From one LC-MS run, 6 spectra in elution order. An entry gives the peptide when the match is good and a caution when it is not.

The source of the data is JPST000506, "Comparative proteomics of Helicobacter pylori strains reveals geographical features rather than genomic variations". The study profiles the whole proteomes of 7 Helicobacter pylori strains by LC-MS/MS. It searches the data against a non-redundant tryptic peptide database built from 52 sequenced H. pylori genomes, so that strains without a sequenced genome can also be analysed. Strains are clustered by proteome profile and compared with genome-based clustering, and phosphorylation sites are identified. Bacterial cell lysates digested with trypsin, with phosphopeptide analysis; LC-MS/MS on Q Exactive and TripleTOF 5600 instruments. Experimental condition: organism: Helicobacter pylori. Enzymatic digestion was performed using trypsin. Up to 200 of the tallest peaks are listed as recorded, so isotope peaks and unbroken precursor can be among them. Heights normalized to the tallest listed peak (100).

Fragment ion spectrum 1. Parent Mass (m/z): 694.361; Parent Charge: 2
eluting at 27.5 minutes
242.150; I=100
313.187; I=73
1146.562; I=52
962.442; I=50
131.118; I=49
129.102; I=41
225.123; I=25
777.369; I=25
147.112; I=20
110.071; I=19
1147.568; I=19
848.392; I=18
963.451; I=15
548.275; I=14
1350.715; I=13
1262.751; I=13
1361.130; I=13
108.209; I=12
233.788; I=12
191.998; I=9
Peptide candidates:
1. IQALNATQQN[Deamidated]SAK	55%
2. IQALNATQQ[Deamidated]NSAK	30%
3. IQALNATQ[Deamidated]QNSAK	5%
Peak labels for the leading candidate:
129.102: y1-H2O
147.112: y1
225.123: b2-NH3
242.150: b2
313.187: b3
548.275: y5
777.369: y7
848.392: y8
962.442: y9
963.451: y9+i
1146.562: y11
1147.568: y11+i

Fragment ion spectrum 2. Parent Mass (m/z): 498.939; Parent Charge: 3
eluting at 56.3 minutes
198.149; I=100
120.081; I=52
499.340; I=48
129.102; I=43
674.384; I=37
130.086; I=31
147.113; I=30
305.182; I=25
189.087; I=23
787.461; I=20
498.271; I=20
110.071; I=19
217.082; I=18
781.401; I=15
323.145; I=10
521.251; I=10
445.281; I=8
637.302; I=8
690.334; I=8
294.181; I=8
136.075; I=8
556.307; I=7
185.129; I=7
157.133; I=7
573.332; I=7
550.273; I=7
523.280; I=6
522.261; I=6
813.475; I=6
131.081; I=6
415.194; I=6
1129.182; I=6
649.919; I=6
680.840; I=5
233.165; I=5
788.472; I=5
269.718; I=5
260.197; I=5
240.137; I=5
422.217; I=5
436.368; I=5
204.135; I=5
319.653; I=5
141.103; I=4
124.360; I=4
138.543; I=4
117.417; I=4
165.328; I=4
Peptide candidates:
1. NAHVQSALTQNALK	99%
Calculated mass: 1493.7950 Da
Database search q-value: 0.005
Order taken from the database: N1-H3, N11-A12
Peak labels:
110.071: H immonium
129.102: y1-H2O
130.086: y1-NH3
147.113: y1
260.197: y2
323.145: b3
415.194: internal-TQNA
422.217: b4
445.281: y4
550.273: b5
556.307: y5-NH3
573.332: y5
637.302: b6
674.384: y6
690.334: b7-H2O
787.461: y7

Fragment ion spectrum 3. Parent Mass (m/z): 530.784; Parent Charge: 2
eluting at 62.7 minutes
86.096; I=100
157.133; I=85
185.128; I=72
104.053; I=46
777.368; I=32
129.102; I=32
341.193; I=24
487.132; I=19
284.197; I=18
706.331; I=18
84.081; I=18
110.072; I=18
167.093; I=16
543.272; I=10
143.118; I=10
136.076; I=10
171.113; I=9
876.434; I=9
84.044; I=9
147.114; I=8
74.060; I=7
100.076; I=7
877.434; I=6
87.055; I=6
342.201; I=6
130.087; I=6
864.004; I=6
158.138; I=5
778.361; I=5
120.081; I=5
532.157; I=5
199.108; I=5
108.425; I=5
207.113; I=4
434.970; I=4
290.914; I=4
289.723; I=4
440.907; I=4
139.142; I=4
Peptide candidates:
1. ALVAYAMH[Carbamidomethyl]K	75%
2. something unlisted	25%
Peak labels:
84.081: K-NH3 immonium
86.096: L/I immonium
104.053: M immonium
110.072: H immonium
129.102: y1-H2O
130.087: y1-NH3
136.076: Y immonium
143.118: internal-VA-CO
147.114: y1
157.133: a2
158.138: a2+i
171.113: internal-VA
185.128: b2
284.197: b3
341.193: y2
543.272: y4
706.331: y5
777.368: y6
876.434: y7
877.434: y7+i

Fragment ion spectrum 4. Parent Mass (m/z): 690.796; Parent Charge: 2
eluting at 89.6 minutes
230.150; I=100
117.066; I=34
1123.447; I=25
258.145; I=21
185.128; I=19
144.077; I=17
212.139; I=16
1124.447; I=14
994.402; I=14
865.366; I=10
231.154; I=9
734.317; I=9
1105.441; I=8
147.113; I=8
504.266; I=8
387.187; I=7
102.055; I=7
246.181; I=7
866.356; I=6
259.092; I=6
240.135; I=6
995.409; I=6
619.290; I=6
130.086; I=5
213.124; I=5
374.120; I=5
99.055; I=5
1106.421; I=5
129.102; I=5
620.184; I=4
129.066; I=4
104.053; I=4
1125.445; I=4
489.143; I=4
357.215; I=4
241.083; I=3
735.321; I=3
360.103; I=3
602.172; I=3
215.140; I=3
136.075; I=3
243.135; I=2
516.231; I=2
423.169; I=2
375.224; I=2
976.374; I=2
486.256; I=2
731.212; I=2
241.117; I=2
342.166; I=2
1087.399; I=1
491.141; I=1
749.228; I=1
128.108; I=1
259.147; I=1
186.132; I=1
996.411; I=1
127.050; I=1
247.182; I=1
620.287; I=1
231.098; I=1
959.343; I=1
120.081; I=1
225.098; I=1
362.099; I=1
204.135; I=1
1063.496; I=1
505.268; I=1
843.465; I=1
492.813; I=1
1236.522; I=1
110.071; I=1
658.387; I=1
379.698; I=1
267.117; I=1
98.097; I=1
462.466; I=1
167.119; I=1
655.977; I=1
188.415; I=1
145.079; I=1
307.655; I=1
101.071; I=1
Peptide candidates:
1. [Carbamidomethyl]-SLEEMDDEEVK	80%
2. something unlisted	20%
Peak labels:
102.055: E immonium
104.053: M immonium
117.066: a1
129.102: y1-H2O
130.086: y1-NH3
147.113: y1
215.140: internal-LE-CO
230.150: a2
231.098: internal-EE-CO
231.154: a2+i
240.135: b2-H2O
241.083: internal-EE-H2O
243.135: internal-LE
246.181: y2
247.182: y2+i
258.145: b2
259.092: internal-EE
259.147: b2+i
357.215: y3-H2O
360.103: internal-DDE
362.099: internal-MDD
374.120: internal-DEE
375.224: y3
387.187: b3
486.256: y4-H2O
489.143: internal-DDEE
491.141: internal-EMDD
504.266: y4
505.268: y4+i
516.231: b4
619.290: y5
734.317: y6
735.321: y6+i
865.366: y7
994.402: y8
995.409: y8+i
996.411: y8+2i
1105.441: y9-H2O
1106.421: y9-NH3
1123.447: y9
1124.447: y9+i
1125.445: y9+2i
1236.522: y10

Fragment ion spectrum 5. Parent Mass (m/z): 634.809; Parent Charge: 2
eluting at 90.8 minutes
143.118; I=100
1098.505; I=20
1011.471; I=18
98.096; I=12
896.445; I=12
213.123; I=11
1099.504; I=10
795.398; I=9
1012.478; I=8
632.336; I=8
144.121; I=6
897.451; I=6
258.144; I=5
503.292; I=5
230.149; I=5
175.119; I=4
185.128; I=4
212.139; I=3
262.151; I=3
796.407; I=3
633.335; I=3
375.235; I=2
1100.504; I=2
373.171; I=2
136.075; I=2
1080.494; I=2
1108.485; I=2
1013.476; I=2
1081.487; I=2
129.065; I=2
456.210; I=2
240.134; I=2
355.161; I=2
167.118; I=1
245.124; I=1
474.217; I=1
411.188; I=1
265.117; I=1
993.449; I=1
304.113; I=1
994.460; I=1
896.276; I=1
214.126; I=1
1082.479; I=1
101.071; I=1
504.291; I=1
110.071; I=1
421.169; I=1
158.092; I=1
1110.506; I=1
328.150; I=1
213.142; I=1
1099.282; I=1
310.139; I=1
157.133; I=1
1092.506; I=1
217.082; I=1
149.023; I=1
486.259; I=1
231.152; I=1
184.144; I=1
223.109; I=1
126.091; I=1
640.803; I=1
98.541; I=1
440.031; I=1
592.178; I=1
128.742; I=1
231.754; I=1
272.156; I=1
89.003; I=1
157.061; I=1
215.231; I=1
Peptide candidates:
1. [Carbamidomethyl]-LSDTYEQLSR	75%
2. something unlisted	25%
Peak labels:
101.071: Q immonium
136.075: Y immonium
143.118: a1
144.121: a1+i
158.092: y1-NH3
175.119: y1
217.082: internal-DT
230.149: a2
231.152: a2+i
240.134: b2-H2O
245.124: y2-NH3
258.144: b2
262.151: y2
265.117: internal-TY
304.113: internal-SDT
355.161: b3-H2O
373.171: b3
375.235: y3
421.169: internal-YEQ
456.210: b4-H2O
474.217: b4
503.292: y4
504.291: y4+i
632.336: y5
633.335: y5+i
795.398: y6
796.407: y6+i
896.445: y7
897.451: y7+i
1011.471: y8
1012.478: y8+i
1013.476: y8+2i
1080.494: y9-H2O
1098.505: y9
1099.504: y9+i
1100.504: y9+2i

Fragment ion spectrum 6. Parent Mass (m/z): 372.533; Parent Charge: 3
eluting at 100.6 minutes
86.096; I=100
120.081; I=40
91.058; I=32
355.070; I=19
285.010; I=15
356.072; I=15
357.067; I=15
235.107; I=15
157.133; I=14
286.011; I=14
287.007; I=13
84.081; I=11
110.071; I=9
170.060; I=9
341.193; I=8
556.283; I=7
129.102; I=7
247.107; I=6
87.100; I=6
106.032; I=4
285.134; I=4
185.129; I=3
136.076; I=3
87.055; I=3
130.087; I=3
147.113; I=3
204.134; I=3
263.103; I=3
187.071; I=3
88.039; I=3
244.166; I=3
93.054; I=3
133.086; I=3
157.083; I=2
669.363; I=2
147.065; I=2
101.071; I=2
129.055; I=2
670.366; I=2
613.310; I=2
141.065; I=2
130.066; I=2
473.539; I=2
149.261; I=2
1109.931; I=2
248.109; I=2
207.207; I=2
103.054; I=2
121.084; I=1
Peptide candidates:
1. LADFLSQH[Carbamidomethyl]K	75%
2. something unlisted	25%
Peak labels:
84.081: K-NH3 immonium
86.096: L/I immonium
87.100: L/I immonium+i
88.039: D immonium
101.071: Q immonium
110.071: H immonium
120.081: F immonium
121.084: F immonium+i
129.102: y1-H2O
130.087: y1-NH3
147.113: y1
157.133: a2
185.129: b2
187.071: internal-AD
235.107: internal-DF-CO
263.103: internal-DF
341.193: y2
556.283: y4
669.363: y5
670.366: y5+i